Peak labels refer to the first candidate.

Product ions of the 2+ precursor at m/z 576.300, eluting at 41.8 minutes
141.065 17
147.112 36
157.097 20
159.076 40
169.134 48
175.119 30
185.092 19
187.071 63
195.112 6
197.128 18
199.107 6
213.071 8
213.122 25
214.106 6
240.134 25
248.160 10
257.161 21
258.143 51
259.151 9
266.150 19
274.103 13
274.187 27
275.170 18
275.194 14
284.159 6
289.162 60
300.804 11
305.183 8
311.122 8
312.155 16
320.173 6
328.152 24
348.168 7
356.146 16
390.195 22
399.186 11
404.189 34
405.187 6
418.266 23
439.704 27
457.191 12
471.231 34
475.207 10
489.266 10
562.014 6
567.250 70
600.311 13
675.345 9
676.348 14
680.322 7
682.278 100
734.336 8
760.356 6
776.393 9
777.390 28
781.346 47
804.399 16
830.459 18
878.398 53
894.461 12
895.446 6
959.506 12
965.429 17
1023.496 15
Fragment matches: 147.112: y1, 248.160: y2, 305.183: y3, 418.266: y4, 680.322: y6, 894.461: y8, 1023.496: y9, 258.143: b2, 734.336: b6, 776.393: y7-NH3, 830.459: y8-CH4SO, 959.506: y9-CH4SO, 240.134: b2-H2O
Best candidate: KETLM[+15.9949]DLGTK, probability 85%
PTMs: oxidation on M5
Calculated monoisotopic mass: 1150.5904 Da
Share of listed intensity explained: 17%
Bonds covered: 7 of 9
Source protein: Carbamoyl-phosphate synthase [ammonia], mitochondrial (Cps1, P07756)
Residues: 603-612
Observed mass: 1150.585 Da
Cleavage: one end was not made by the enzyme

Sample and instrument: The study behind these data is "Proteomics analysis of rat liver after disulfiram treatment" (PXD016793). In terms of species, the sample is from Rattus norvegicus. Experimental condition: strain: Sprague-Dawley; material: liver; treatment: disulfiram; dose: 100 mg/kg body weight; medium: standard diet; time: 12 weeks. Protein cleavage by trypsin. How were the spectra acquired? On Q Exactive, using HCD.